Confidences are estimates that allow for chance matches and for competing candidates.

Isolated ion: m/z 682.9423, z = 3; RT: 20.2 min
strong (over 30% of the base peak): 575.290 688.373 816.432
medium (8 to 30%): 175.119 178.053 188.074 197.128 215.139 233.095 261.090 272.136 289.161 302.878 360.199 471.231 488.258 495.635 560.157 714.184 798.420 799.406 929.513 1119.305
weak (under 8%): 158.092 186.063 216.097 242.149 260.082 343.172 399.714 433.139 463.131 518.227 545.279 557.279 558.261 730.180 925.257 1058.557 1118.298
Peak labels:
y1-NH3+: 158.092
y1+: 175.119
int. SQ: 216.097
a2+: 233.095
int. IQ: 242.149
b2+: 261.090
y2-NH3+: 272.136
y2+: 289.161
y3-NH3+: 343.172
y3+: 360.199
y7-H2O++: 399.714
y4-NH3+: 471.231
y4+: 488.258
int. M(ox)EIQ: 518.227
y5-H2O+: 557.279
y5-NH3+: 558.261
y5+: 575.290
y6+: 688.373
y7-H2O+: 798.420
y7-NH3+: 799.406
y7+: 816.432
b8-CH4SO+: 925.257
y8+: 929.513
y9+: 1058.557
b9+: 1118.298
Top candidate: MEGDLNEM(ox)EIQLSQANR and an iron(III) ion in place of three protons (+52.911 Da), position not fixed by the fragments, fairly confident, 90%
Neutral mass: 2045.805 Da

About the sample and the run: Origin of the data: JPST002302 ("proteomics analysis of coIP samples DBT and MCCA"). The sample was sourced from Mus musculus. Heart lysates in RIPA buffer immunoprecipitated with anti-DBT, anti-MCCA or IgG on protein G beads; tryptic peptides analysed label-free by nanoLC C18 on Q Exactive HF, positive ESI, data-dependent acquisition. Sample details: genotype: wild type; treatment: IgG control pull-down. Digestion enzyme: trypsin. Precursor fragmentation: HCD.